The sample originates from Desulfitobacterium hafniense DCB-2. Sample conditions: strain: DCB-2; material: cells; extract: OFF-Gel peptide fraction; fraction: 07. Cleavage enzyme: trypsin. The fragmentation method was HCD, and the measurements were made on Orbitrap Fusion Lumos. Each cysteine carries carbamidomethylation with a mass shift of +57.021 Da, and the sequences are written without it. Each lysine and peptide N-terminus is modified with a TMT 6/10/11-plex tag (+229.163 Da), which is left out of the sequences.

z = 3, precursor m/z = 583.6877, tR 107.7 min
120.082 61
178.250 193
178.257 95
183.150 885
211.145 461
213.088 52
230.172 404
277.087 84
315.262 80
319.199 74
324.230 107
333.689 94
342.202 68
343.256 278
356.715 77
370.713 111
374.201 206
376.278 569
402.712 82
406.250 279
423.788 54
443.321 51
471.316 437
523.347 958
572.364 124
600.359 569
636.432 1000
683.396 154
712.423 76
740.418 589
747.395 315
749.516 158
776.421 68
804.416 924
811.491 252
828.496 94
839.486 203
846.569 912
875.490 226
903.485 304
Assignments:
376.28 y1
523.35 y2
636.43 y3
749.52 y4
846.57 y5
423.79 y5++
343.26 b1
471.32 b2
600.36 b3
747.40 b4
804.42 b5
903.49 b6
683.40 b4-CH4SO
740.42 b5-CH4SO
839.49 b6-CH4SO
315.26 a1
443.32 a2
572.36 a3
776.42 a5
875.49 a6
183.15 PI-CO internal
211.15 PI internal
277.09 EM(ox) internal
324.23 PIL internal
120.08 immonium F
230.17 tag ion
Matches: {"LQEM(ox)GVPILFK": "99%"}
Modifications: oxidation on M4
From protein: Fumarate reductase/succinate dehydrogenase flavoprotein domain protein (Dhaf_2507, B8FUC1)
Location: 221-231
Taxon: Desulfitobacterium hafniense
Observed mass: 1748.041 Da
Residues whose order the peaks leave open: none